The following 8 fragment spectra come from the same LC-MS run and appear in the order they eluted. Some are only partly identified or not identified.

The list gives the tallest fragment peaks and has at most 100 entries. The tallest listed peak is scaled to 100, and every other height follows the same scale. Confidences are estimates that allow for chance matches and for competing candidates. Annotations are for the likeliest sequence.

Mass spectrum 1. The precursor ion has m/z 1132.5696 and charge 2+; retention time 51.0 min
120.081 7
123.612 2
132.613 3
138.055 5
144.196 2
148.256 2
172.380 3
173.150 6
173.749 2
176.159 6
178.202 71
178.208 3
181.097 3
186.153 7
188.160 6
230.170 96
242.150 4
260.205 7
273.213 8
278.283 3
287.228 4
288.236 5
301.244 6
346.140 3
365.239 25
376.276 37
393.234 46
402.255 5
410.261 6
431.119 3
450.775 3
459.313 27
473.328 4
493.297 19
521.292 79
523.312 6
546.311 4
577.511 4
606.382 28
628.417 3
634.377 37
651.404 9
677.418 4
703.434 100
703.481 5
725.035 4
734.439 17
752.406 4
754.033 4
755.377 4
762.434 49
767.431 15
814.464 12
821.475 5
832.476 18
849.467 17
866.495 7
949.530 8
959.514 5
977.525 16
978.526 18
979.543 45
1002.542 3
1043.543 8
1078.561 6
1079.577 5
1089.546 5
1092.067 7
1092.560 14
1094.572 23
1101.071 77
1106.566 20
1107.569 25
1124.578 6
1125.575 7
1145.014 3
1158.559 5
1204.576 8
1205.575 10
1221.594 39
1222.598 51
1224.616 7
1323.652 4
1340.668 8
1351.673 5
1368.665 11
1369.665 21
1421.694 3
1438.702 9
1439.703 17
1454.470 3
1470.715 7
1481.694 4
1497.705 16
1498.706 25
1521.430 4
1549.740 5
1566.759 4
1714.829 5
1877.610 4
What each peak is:
120.081 immonium F
230.170 whole tag
365.239 a1
376.276 y1
393.234 b1
459.313 y2-CH4SO
493.297 a2
521.292 b2
523.312 y2
606.382 a3
634.377 b3
703.434 y4-CH4SO
734.439 a4
762.434 b4
767.431 y4
821.475 a5
832.476 y5-CH4SO
849.467 b5
949.530 a6
959.514 b6-H2O
977.525 b6
978.526 b6 13C
979.543 y6-CH4SO
1043.543 y6
1089.546 b7-NH3
1094.572 y7-CH4SO
1106.566 b7
1107.569 b7 13C
1204.576 b8-NH3
1205.575 b8-NH3 13C
1221.594 b8
1222.598 b8 13C
1340.668 a9
1351.673 y9-CH4SO
1368.665 b9
1438.702 y10-CH4SO
1497.705 b10
1498.706 b10 13C
1566.759 y11-CH4SO
Proposed sequence: [+229.1629]-YQLQSQEN[+0.9840]FEPFM[+15.9949]K[+229.1629], 99%
Monoisotopic mass: 2263.1237 Da; Intensity explained: 68%; Backbone bonds with an ion: 12 of 13; Organism: Mus musculus; Residues whose order the peaks leave open: P11-F12

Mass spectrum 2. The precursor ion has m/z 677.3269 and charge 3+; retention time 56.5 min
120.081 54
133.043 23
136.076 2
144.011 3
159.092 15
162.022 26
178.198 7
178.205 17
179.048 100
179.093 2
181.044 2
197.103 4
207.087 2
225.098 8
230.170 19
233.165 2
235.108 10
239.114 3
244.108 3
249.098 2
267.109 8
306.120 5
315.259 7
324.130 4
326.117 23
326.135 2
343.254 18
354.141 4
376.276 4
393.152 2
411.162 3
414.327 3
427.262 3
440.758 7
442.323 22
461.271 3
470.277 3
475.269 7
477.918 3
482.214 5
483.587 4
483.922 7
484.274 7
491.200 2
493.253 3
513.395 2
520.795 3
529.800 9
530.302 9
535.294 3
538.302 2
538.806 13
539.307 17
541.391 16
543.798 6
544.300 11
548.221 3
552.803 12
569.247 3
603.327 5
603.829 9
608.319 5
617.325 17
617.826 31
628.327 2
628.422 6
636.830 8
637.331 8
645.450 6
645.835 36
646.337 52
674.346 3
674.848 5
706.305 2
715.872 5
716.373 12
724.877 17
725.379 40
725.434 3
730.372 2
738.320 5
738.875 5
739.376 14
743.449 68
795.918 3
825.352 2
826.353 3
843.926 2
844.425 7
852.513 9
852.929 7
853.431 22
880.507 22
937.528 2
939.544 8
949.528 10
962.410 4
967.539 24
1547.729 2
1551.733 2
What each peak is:
120.081 immonium F
133.043 immonium C(cam)
159.092 immonium W
179.048 y1
197.103 int HS-CO
207.087 int HS-H2O
225.098 int HS
230.170 whole tag
239.114 int HE-CO
244.108 int GW
249.098 int HE-H2O
267.109 int HE
306.120 int HEG-H2O
315.259 a1
324.130 int HEG
326.117 y2
343.254 b1
354.141 int SHE
411.162 int SHEG
414.327 a2
440.758 b6 2+
442.323 b2
475.269 b7-H2O 2+
484.274 b7 2+
491.200 int HSHE
513.395 a3
541.391 b3
543.798 b8-H2O 2+
552.803 b8 2+
608.319 b9-H2O 2+
617.325 b9 2+
628.422 b4
636.830 b10-H2O 2+
637.331 b10-H2O 2+ 13C
645.835 b10 2+
646.337 b10 2+ 13C
725.434 b5-H2O
738.875 b11 2+
743.449 b5
843.926 b13-H2O 2+
852.513 a6
852.929 b13 2+
880.507 b6
939.544 a7
949.528 b7-H2O
967.539 b7
Proposed sequence: [+229.1629]-LVVSDHSHEGWLDFC[+57.0215], 99%
Monoisotopic mass: 2028.9567 Da; Intensity explained: 64%; Backbone bonds with an ion: 13 of 14; Organism: Mus musculus; Residues whose order the peaks leave open: L12-D13

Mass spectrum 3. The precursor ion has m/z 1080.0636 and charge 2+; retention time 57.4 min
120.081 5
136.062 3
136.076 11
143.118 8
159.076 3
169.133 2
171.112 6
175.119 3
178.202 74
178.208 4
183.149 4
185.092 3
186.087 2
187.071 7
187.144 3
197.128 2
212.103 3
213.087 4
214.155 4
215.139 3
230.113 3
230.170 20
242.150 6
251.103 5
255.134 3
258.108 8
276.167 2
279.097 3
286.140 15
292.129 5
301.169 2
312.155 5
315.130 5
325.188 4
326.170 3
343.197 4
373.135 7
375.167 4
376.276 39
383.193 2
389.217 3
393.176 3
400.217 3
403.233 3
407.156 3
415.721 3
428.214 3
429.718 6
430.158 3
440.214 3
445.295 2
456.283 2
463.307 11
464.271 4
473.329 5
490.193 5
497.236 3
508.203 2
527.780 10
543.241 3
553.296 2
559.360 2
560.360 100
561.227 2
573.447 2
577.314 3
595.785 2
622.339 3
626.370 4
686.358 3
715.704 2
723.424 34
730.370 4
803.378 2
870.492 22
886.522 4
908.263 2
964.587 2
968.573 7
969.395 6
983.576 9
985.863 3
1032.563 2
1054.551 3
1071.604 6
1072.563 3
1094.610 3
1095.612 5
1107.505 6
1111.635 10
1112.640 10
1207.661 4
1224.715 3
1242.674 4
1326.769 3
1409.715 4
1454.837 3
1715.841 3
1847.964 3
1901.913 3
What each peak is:
120.081 immonium F
136.076 immonium Y
143.118 a2
159.076 int DA-CO
171.112 b2
185.092 int PS
187.071 int DA
187.144 int TI-CO
197.128 int TI-H2O
212.103 int QT-H2O
214.155 int IQ-CO
215.139 int TI
230.113 int QT
230.170 whole tag
242.150 int IQ
251.103 int DY-CO
258.108 int DAA
279.097 int DY
286.140 b3
292.129 int YQ
325.188 int QTI-H2O
343.197 int QTI
373.135 int DAAD
375.167 int YQT-H2O
376.276 y1
389.217 int QIF
393.176 int YQT
400.217 a5
407.156 int DYQ
428.214 b5
445.295 y2-H2O
456.283 int TIQI
463.307 y2
508.203 int DYQT
543.241 b6
560.360 y3
723.424 y4
870.492 y5
983.576 y6
1094.610 y7-NH3
1111.635 y7
1112.640 y7 13C
1224.715 y8
Proposed sequence: GIDAADYQTIQIFYPSK[+229.1629], 99%
Monoisotopic mass: 2158.1149 Da; Intensity explained: 60%; Backbone bonds with an ion: 12 of 16; Organism: Mus musculus; Residues whose order the peaks leave open: G1-I2, Y7-T9

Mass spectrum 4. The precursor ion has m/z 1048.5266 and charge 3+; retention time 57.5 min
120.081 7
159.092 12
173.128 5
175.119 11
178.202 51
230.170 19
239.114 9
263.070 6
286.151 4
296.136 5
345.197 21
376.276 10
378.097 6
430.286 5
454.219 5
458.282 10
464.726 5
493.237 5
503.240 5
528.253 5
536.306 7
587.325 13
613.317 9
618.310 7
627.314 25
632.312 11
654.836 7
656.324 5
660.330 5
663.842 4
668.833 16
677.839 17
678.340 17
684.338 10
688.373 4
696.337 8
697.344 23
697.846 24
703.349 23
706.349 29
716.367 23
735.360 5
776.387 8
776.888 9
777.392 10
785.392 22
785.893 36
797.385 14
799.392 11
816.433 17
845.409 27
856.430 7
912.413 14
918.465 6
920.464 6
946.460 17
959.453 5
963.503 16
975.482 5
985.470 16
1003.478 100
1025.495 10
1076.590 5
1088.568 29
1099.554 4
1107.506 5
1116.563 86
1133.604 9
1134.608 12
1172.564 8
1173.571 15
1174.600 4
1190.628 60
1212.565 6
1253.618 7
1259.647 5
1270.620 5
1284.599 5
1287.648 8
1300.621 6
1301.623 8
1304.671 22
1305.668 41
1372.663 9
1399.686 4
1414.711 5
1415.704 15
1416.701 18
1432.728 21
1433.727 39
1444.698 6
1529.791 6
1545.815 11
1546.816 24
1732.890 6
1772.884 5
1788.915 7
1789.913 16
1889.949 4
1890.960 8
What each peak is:
120.081 immonium F
159.092 immonium W
175.119 y1
230.170 whole tag
239.114 int HT
286.151 y2-NH3
296.136 int HTG
345.197 b1
430.286 a2
458.282 b2
528.253 y4-NH3
587.325 b3
618.310 b9-H2O 2+
627.314 b9 2+
632.312 y5
668.833 b10-H2O 2+
677.839 b10 2+
678.340 b10 2+ 13C
688.373 a4
697.344 b11-H2O 2+
697.846 b11-H2O 2+ 13C
703.349 y6
706.349 b11 2+
716.367 b4
799.392 b12 2+
816.433 y7
845.409 b5
918.465 a6
946.460 b6
963.503 y8
975.482 a7
985.470 b7-H2O
1003.478 b7
1025.495 b17-H2O 2+
1076.590 y9
1088.568 a8
1099.554 y20 2+
1116.563 b8
1133.604 y10
1134.608 y10 13C
1190.628 y11
1253.618 b9
1270.620 y23-NH3 2+
1287.648 y12-H2O
1415.704 y13-H2O
1416.701 y13-H2O 13C
1732.890 y15
1772.884 y16-NH3
1789.913 y16
1890.960 y17
Proposed sequence: [+229.1629]-DLEEETGLHTGWIQN[+0.9840]GGLFIASNQQR, 70% / [+229.1629]-DLEEETGLHTGWIQ[+0.9840]NGGLFIASNQQR, 15% / [+229.1629]-DLEEETGLHTGWIQNGGLFIASNQQR selected as M+1, 5%
Organism: Mus musculus

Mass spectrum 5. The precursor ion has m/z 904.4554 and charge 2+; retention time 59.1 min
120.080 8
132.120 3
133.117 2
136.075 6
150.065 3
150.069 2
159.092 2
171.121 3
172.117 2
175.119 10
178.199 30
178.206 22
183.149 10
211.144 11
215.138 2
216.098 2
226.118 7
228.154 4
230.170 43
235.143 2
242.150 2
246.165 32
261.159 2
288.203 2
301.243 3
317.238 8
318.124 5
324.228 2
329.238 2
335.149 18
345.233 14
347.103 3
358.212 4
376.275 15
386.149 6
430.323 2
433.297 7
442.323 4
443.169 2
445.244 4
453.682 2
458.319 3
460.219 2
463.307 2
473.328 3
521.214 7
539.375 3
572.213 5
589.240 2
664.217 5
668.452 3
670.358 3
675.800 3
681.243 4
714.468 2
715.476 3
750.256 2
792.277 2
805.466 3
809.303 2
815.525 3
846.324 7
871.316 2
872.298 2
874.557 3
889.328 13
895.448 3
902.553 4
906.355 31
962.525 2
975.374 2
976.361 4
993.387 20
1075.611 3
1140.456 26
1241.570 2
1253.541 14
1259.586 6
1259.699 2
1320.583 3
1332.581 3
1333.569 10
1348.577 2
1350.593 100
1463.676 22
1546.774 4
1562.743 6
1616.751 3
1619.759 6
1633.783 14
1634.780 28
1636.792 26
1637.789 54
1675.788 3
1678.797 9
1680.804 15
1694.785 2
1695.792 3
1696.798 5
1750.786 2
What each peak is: no ion series assigned
Proposed sequence: no reliable match

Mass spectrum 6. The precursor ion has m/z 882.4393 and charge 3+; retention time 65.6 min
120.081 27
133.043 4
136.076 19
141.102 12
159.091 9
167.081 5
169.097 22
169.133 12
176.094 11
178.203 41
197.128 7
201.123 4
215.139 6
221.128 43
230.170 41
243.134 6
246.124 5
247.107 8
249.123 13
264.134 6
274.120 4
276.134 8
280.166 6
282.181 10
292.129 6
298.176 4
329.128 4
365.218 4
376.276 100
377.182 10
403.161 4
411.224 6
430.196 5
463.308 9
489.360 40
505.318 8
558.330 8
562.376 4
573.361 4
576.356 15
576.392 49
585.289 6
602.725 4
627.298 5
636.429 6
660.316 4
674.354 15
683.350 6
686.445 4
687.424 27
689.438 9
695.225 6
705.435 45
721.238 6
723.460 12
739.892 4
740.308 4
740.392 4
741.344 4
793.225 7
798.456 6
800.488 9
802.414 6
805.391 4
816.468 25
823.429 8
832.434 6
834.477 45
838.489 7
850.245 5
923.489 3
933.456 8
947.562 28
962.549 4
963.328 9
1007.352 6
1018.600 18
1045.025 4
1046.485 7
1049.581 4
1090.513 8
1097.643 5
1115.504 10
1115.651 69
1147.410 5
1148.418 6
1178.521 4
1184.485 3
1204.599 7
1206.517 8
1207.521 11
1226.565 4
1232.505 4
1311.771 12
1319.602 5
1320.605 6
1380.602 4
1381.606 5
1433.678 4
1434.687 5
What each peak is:
133.043 immonium C(cam)
136.076 immonium Y
159.091 immonium W
230.170 whole tag
280.166 y3-NH3 2+
376.276 y1
505.318 y2
576.356 y3
674.354 b4
689.438 y4
802.414 b5
962.549 y6
1046.485 b7
1049.581 y7
1178.521 a8
1206.517 b8
1207.521 b8 13C
1319.602 b9
1320.605 b9 13C
Proposed sequence: [+229.1629]-LSEDQEDC[+57.0215]ILYSSWLAEK[+229.1629] selected as M+1, 30% / something else, 70%

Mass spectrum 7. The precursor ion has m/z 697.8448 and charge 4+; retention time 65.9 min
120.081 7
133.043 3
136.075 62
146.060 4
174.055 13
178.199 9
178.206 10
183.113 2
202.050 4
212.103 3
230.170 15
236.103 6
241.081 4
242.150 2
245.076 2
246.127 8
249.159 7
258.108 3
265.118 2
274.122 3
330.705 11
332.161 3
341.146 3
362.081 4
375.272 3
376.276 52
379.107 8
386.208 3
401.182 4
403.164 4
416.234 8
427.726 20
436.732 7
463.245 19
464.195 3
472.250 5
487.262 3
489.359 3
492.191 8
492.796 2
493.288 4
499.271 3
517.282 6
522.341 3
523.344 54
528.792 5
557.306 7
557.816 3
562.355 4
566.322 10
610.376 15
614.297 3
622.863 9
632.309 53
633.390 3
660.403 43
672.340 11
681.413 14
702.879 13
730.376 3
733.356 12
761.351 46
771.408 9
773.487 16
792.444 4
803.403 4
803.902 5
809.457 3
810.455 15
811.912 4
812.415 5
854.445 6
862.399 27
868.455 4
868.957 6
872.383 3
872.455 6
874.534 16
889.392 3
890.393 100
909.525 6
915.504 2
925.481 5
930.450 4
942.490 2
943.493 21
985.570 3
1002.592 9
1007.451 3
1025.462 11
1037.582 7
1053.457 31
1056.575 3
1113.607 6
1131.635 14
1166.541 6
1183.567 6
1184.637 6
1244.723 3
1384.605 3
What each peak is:
120.081 immonium F
133.043 immonium C(cam)
136.075 immonium Y
230.170 whole tag
245.076 int DE
246.127 int C[+57.0215]I-CO
258.108 int EQ
274.122 int C[+57.0215]I
330.705 y3 2+
332.161 int LW[+31.9898]
376.276 y1
379.107 int W[+31.9898]C[+57.0215]
403.164 int C[+57.0215]IE
416.234 b2
492.191 int LW[+31.9898]C[+57.0215]
492.796 y6-H2O 2+
493.288 y6-NH3 2+
499.271 b3-H2O
517.282 b3
523.344 y2
566.322 y7 2+
614.297 b4-H2O
622.863 y8 2+
632.309 b4
660.403 y3
702.879 y9 2+
733.356 a5
761.351 b5
773.487 y4
803.403 y10-NH3 2+
803.902 y10-NH3 2+ 13C
811.912 y10 2+
812.415 y10 2+ 13C
862.399 a6
868.455 y11 2+
868.957 y11 2+ 13C
872.383 b6-H2O
874.534 y5
890.393 b6
985.570 y6-NH3
1002.592 y6
1025.462 a7
1053.457 b7
1131.635 y7
1166.541 b8
1244.723 y8
1384.605 b9
Proposed sequence: [+229.1629]-GETDEEYLW[+31.9898]C[+57.0215]IEQTLHFK[+229.1629], 90%
Monoisotopic mass: 2787.3467 Da; Intensity explained: 69%; Backbone bonds with an ion: 16 of 17; Residues whose order the peaks leave open: G1-E2

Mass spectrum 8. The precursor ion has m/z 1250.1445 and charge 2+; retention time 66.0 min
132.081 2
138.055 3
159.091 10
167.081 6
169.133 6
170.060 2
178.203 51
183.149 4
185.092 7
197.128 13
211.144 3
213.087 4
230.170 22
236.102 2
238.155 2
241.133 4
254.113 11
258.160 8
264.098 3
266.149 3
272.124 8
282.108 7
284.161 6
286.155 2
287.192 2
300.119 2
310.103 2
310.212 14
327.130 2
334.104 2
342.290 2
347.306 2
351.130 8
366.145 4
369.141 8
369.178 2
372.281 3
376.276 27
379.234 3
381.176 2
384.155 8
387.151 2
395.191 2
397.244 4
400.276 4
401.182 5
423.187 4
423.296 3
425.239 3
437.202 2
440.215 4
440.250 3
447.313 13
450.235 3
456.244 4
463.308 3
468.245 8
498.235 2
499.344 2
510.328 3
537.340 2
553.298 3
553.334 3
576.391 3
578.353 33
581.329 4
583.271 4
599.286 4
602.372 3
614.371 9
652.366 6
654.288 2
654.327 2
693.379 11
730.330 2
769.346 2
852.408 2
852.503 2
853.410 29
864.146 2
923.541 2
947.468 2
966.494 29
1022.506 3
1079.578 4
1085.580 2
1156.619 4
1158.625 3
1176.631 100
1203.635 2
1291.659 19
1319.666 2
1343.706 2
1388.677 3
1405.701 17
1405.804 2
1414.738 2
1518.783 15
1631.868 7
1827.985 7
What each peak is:
159.091 immonium W
167.081 int PS-H2O
169.133 int PV-CO
183.149 int PI-CO
185.092 int PS
197.128 int PV
211.144 int PI
213.087 int DP
230.170 whole tag
254.113 int PSS-H2O
258.160 a2
266.149 int SPV-H2O
272.124 int PSS
282.108 int DPS-H2O
284.161 int SPV
286.155 b2
300.119 int DPS
310.212 int PVL
327.130 int NDP
369.178 int PSSP
376.276 y1
387.151 int DPSS
397.244 int SPVL
401.182 b3
423.296 int PVLL
440.215 int LNDP
447.313 y2
456.244 int LLND
468.245 int PSSPV
498.235 b4
537.340 int PVLLN
578.353 y3
581.329 int PSSPVL
599.286 int PILC[+57.0215]D
652.366 int PVLLND
654.288 b6-H2O
693.379 y4
730.330 int PILC[+57.0215]DM
769.346 b7
853.410 y5
966.494 y6
1079.578 y7
1158.625 y8-H2O
1176.631 y8
1291.659 y9
1388.677 y10-NH3
1405.701 y10
1518.783 y11
1631.868 y12
1827.985 y14
Proposed sequence: WVDPSSPVLLNDPILC[+57.0215]DMAK[+229.1629], 99%
Monoisotopic mass: 2498.2752 Da; Intensity explained: 72%; Backbone bonds with an ion: 17 of 19; Organism: Mus musculus; Residues whose order the peaks leave open: W1-V2

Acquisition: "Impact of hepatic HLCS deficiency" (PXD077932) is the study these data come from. Species sampled: Mus musculus. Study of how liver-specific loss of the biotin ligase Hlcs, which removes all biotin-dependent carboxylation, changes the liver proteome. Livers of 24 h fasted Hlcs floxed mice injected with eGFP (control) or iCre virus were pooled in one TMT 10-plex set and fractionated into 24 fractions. Recorded for this sample: run type: fraction series; material: liver; genotype: Hlcs floxed; time: 24 h fasted; tmt mix: eGFP-injected control and iCre-injected Hlcs liver knockout; fraction: 2. Digestion of the proteins employed trypsin. Instrument and fragmentation method: Orbitrap Fusion Lumos, HCD.